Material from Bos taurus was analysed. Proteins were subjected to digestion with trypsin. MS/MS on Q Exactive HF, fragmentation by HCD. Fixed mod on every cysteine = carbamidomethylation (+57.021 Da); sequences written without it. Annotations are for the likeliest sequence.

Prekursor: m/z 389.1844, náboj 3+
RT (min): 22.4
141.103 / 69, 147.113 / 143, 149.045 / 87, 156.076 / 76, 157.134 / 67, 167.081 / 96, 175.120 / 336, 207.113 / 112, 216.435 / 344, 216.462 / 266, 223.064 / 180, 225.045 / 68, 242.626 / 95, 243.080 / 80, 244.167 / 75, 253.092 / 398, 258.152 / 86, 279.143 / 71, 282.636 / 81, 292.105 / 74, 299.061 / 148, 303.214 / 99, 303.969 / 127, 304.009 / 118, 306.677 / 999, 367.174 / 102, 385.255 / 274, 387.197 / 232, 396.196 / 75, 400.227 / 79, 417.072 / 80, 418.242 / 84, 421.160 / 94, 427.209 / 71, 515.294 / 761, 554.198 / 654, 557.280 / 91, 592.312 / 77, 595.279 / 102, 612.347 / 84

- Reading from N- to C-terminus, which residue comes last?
  The residue is lysine (K).

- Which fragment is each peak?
  147.113 y1 | 253.092 b2 | 258.152 y4++ | 303.214 y2 | 306.677 y5++ | 400.227 y3-H2O | 418.242 y3 | 421.160 b3-H2O | 515.294 y4 | 554.198 b4 | 612.347 y5

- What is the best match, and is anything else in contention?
  HDWDPPDRK, probability 99%